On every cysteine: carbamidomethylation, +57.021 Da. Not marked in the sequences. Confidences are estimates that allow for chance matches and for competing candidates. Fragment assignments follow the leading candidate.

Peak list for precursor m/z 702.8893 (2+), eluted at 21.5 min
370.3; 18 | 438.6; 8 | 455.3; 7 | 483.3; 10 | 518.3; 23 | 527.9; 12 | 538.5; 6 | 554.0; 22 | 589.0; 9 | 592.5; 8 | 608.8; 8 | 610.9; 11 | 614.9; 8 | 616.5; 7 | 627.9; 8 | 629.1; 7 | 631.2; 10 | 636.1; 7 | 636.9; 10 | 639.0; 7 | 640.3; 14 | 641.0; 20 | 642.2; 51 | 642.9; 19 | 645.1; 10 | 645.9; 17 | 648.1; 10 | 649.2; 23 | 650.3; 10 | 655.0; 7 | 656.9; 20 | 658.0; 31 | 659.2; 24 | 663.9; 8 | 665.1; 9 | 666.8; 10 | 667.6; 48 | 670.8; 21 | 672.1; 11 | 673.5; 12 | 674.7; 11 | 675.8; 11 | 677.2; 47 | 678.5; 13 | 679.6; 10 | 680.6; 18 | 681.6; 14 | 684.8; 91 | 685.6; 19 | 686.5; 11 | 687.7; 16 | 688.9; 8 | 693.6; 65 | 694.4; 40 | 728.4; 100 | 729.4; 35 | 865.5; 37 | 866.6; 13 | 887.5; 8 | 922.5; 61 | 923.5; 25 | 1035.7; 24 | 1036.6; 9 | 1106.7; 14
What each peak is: 518.3 [y6]; 728.4 [y8 +PI]; 865.5 [y9 +H]; 922.5 [y10 +G]; 1035.7 [y11 +L]; 1106.7 [y12 +A]; 554.0 [y12++]; 645.9 [y14++ +AI]; 370.3 [b5]; 483.3 [b6 +L]; 887.5 [b10]; 455.3 [a6]; 693.6 [p-H2O++]; 729.4 [y8 isotope]; 866.6 [y9 isotope]; 923.5 [y10 isotope]; 1036.6 [y11 isotope]
Leading candidate: GGAIALGHPIGASGAR [confident]
Mods: none
Molecular formula: C60H101N21O18
Calculated mass: 1403.7633 Da
Explained intensity: 38%
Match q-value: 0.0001
Observed mass: 1403.764 Da
Order not shown by the fragments: A3-I4, P9-I10, G11-R16

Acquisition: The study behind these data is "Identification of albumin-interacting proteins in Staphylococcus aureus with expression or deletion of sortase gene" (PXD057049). Taxonomy: Staphylococcus aureus. The protease used was trypsin. MS2 spectra: CID, acquired on LTQ Orbitrap Elite. Fragments were measured at unit resolution, so match them within 0.5 m/z.